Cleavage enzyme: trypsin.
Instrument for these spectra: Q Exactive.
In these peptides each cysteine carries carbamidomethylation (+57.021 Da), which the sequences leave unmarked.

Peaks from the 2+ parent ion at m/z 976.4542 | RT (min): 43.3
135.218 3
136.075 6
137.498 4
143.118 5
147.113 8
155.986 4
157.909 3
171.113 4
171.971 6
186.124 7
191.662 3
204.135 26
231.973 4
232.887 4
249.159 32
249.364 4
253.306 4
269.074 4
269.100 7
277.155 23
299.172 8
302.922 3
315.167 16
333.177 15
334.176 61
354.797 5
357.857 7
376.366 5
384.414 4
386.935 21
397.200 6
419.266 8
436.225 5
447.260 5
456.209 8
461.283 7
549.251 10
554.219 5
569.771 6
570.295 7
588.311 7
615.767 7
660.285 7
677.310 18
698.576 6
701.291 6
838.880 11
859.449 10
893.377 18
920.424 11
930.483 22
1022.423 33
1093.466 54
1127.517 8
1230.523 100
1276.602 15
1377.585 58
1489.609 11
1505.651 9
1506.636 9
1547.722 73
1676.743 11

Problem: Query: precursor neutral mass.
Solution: 1950.894 Da, found by subtracting 1.00728 from the m/z and multiplying the difference by 2.

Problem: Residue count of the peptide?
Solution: Residue count: 17.

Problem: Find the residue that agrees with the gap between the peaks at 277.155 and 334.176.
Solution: They sit 57.021 apart, and that matches glycine (G) (residue mass 57.021).

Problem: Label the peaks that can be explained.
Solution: y1+ = 147.113; y2+ = 204.135; y3+ = 333.177; y5+ = 549.251; y6+ = 677.310; y8+ = 893.377; y9+ = 1022.423; y10+ = 1093.466; y11+ = 1230.523; y11++ = 615.767; y12+ = 1377.585; y13+ = 1505.651; b2+ = 277.155; b3+ = 334.176; b4+ = 447.260; b7+ = 859.449; b8+ = 930.483; y2-H2O+ = 186.124; y3-H2O+ = 315.167; y6-NH3+ = 660.285; a2+ = 249.159; a4+ = 419.266; int GI-CO = 143.118; int GI = 171.113; int GIQ = 299.172; imm Y = 136.075

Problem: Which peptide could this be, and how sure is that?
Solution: IYGIQFHAETDQSEEGK [0.99]

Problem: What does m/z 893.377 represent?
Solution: The ion observed at m/z 893.377 is y8+. It represents the last 8 residues (TDQSEEGK), charge 1+.

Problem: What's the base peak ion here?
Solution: Ion y11+ is the peak at m/z 1230.523: the last 11 residues (HAETDQSEEGK), charge 1+.

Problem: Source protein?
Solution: GMP synthase [glutamine-hydrolyzing] (guaA, A0AAE6M8Q4, Treponema phagedenis), residues 164 to 180.